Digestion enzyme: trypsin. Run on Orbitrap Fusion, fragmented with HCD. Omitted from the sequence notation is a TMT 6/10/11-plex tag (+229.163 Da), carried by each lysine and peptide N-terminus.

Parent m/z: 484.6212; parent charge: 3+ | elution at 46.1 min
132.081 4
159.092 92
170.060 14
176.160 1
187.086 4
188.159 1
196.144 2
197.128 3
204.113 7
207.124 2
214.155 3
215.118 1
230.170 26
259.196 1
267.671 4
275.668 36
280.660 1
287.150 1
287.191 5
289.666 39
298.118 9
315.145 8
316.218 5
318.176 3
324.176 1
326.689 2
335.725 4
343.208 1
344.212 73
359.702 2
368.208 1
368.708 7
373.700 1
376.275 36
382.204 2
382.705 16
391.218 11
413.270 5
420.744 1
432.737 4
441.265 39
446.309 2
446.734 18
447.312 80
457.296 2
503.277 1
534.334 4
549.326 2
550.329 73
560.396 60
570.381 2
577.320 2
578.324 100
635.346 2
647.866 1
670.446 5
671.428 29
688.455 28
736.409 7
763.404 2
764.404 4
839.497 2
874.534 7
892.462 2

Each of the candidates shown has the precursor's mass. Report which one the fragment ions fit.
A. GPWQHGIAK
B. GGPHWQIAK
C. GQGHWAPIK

The peptide is GGPHWQIAK (B).

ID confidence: secure
Fragment matches:
578.324 → b4
159.092 → immonium W
447.312 → y2
344.212 → b2
550.329 → a4
560.396 → y3
441.265 → b3
289.666 → b4²⁺
376.275 → y1
671.428 → y4-NH3
688.455 → y4
230.170 → cleaved tag
446.734 → b6²⁺
382.705 → b5²⁺
315.145 → int WQ
874.534 → y5
736.409 → a5
287.191 → b1
413.270 → a3
670.446 → y4-H2O
316.218 → a2
764.404 → b5
892.462 → b6
280.660 → b4-H2O²⁺
503.277 → b7²⁺
259.196 → a1
373.700 → b5-H2O²⁺
287.150 → int WQ-CO